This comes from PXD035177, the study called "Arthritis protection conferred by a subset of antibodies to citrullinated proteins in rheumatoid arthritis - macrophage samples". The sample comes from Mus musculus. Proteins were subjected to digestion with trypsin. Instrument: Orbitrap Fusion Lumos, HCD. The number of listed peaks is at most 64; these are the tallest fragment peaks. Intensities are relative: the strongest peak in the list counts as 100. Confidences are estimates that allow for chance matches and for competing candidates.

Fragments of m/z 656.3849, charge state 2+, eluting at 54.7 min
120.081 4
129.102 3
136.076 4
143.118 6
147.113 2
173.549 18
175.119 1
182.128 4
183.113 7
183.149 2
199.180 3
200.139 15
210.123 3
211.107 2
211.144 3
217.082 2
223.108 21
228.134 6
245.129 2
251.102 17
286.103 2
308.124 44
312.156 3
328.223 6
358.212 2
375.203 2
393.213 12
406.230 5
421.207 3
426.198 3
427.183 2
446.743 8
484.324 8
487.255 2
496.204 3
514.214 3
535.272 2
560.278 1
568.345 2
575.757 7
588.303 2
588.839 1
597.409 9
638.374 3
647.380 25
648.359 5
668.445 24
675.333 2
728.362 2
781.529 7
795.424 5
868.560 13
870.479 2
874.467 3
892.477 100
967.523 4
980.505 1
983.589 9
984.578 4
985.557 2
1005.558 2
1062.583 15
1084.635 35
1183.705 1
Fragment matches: 328.223 y3 +PLV, 484.324 y4 +R, 597.409 y5 +L, 668.445 y6 +A, 781.529 y7 +I, 868.560 y8 +S, 983.589 y9 +D, 1084.635 y10 +T, 1183.705 y11 +V, 228.134 b2 +QV, 210.123 b2-H2O, 211.107 b2-NH3, 312.156 b3-NH3, 426.198 b4-H2O, 427.183 b4-NH3, 514.214 b5-NH3, 967.523 b9-NH3, 588.839 b11-H2O^2, 200.139 a2, 647.380 precursor-H2O^2
Candidates:
#1 QVTDSIALRPLV - 99%
Formula: C58H102N16O18
Calculated mass: 1310.7558 Da
Mass error: -0.4 ppm
Protein's organism: Mus musculus
Probable co-eluting peptide: SYGIPFIETSAK (2+), giving 147.113 y1, 251.102 b2, 308.124 b3, 406.230 y4, 421.207 b4, 535.272 y5, 648.359 y6, 795.424 y7, 892.477 y8, 1005.558 y9, 1062.583 y10